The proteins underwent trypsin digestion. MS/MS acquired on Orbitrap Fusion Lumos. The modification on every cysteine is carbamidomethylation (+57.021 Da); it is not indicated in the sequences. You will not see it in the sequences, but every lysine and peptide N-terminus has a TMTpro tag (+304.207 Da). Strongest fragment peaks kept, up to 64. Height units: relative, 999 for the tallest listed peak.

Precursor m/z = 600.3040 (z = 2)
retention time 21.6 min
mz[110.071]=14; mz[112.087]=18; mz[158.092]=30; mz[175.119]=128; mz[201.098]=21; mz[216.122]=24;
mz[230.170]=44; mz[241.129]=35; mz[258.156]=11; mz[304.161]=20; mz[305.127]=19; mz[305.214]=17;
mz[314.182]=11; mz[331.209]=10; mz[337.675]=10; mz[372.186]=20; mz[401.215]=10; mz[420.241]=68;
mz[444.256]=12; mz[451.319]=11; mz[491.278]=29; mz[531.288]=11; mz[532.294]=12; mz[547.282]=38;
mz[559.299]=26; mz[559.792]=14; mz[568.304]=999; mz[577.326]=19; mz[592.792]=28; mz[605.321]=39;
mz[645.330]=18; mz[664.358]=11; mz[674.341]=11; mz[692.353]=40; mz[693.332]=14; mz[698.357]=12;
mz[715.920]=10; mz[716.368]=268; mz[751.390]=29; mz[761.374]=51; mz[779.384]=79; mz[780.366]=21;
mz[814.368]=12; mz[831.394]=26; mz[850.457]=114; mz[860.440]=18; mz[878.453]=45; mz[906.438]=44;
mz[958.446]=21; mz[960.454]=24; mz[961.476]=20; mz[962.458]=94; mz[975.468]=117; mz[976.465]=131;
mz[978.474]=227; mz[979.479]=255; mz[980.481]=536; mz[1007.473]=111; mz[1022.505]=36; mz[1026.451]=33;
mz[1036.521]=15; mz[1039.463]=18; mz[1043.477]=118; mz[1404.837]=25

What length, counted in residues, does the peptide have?
A total of 8 residues.

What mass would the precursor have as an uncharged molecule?
1198.593 Da; that is (m/z − 1.00728) times 2.

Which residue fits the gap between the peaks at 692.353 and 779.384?
The step is 87.031; serine (S) has residue mass 87.032 and matches it.

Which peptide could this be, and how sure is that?
#1 DANSSVM(ox)R (confidence 99%)

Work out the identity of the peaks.
568.304,precursor-CH4SO++
716.368,y7-CH4SO+
175.119,y1+
850.457,a6+
1007.473,b7-H2O+
779.384,b5+
420.241,b1+
761.374,b5-H2O+
878.453,b6+
692.353,b4+
605.321,b3+
158.092,y1-NH3+
491.278,b2+
751.390,a5+
780.366,y7+
577.326,a3+
305.127,y2-NH3+
860.440,b6-H2O+
112.087,immonium R-NH3
645.330,y6-CH4SO+
305.214,cleaved tag
444.256,y4-CH4SO+
531.288,y5-CH4SO+
674.341,b4-H2O+
664.358,a4+
258.156,y2-CH4SO+